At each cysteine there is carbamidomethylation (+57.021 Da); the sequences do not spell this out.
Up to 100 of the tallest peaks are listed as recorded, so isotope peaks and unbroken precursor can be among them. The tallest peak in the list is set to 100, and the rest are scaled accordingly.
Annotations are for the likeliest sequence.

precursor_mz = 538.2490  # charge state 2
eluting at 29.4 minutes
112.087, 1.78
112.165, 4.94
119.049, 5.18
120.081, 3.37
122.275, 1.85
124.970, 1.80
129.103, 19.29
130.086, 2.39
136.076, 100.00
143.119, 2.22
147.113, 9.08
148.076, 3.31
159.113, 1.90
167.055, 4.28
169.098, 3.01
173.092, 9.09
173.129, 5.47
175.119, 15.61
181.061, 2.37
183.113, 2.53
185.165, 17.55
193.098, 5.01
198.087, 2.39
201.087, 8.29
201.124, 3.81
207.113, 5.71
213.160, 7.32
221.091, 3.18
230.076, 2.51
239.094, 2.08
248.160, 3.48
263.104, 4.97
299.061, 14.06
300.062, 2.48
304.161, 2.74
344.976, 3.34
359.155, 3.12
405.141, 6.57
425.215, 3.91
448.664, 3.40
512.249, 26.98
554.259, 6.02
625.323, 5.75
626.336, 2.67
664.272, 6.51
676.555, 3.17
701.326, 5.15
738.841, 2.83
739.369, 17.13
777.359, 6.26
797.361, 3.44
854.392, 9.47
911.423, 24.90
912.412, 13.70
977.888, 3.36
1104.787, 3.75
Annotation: 175.119 [y1] | 425.215 [y3] | 512.249 [y4] | 625.323 [y5] | 739.369 [y6] | 854.392 [y7] | 911.423 [y8] | 221.091 [b2] | 304.161 [y5-H2O++] | 193.098 [a2] | 173.129 [int LS-CO] | 183.113 [int LS-H2O] | 201.124 [int LS] | 230.076 [int DN] | 112.087 [R-NH3 immonium] | 136.076 [Y immonium]
Call: YGDNLSSYR isolated at M+1
Posterior probability: 90%
Alternative assignments: INM[Oxidation]FYSER (5%)
More than one peptide fits the precursor and some of the fragments.
Molecular formula: C46H67N13O17 | Bond coverage: 7 of 8 | Order not fixed by the main ion series: S7-Y8

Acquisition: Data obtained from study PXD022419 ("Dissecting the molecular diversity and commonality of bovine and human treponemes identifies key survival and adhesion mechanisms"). The sample: organism: Treponema pedis; material: cell pellet. The protease here was trypsin. Source instrument: Q Exactive.